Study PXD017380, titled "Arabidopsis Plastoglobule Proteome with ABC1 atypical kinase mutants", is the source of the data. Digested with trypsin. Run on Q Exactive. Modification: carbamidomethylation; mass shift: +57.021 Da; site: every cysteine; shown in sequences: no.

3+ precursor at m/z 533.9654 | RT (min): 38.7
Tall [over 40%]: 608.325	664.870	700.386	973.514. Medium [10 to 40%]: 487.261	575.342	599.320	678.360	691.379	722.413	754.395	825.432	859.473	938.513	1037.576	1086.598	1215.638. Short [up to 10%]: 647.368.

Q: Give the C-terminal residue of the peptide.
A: Lysine, symbol K.

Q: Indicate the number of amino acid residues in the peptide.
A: It has 14 residues.

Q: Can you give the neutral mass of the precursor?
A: The calculation (m/z − 1.00728) × 3 returns 1598.874 Da.

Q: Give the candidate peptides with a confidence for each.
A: {"SLALELNHFLVSEK": 0.99}

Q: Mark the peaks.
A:
575.342: y5
722.413: y6
859.473: y7
973.514: y8
487.261: y8 2+
1086.598: y9
1215.638: y10
608.325: y10 2+
664.870: y11 2+
700.386: y12 2+
599.320: y10-H2O 2+
691.379: y12-H2O 2+

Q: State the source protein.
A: DNA-directed RNA polymerase subunit beta (rpoB, P50546), residues 1050 to 1063 (shared; other genes: 1).

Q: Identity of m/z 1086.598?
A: The ion at m/z 1086.598 is y9, corresponding to the last 9 residues (LNHFLVSEK), charge 1+.

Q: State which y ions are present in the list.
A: y5, y6, y7, y8, y9, y10, y11 and y12.

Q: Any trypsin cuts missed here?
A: Zero missed sites.